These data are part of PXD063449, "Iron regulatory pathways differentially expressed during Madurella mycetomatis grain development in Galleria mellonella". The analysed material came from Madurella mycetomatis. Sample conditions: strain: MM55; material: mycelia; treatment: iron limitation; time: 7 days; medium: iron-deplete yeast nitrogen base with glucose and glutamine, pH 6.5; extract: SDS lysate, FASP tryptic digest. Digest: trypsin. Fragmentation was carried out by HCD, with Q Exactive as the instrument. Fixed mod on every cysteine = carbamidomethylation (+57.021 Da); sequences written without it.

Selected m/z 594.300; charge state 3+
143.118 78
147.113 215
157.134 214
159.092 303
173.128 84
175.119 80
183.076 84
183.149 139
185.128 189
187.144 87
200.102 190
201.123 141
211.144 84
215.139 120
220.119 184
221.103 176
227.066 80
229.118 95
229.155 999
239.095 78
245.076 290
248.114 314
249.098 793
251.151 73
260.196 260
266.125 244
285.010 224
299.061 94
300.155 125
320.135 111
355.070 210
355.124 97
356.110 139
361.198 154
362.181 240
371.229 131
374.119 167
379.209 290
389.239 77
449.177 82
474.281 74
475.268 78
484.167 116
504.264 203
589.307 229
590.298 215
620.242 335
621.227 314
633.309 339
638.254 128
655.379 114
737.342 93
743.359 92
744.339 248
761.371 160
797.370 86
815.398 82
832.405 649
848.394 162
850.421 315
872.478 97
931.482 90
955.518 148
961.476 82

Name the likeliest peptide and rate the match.
QHILDWGVAQEDELK, probability 0.99

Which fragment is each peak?
147.113 → y1
159.092 → imm(W)
200.102 → int. AQ
201.123 → int. LD-CO
227.066 → int. ED-H2O
229.118 → int. LD
245.076 → int. ED
248.114 → b2-H2O
249.098 → b2-NH3
251.151 → int. HI
260.196 → y2
266.125 → b2
356.110 → int. EDE-H2O
361.198 → b3-H2O
362.181 → b3-NH3
371.229 → y3-H2O
374.119 → int. EDE
379.209 → b3
389.239 → y3
474.281 → b4-H2O
475.268 → b4-NH3
504.264 → y4
589.307 → b5-H2O
590.298 → b5-NH3
633.309 → y5
743.359 → y6-H2O
744.339 → y6-NH3
761.371 → y6
832.405 → y7
850.421 → b7

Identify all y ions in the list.
y1, y2, y3, y4, y5, y6 and y7.

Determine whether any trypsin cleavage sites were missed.
No missed cleavages.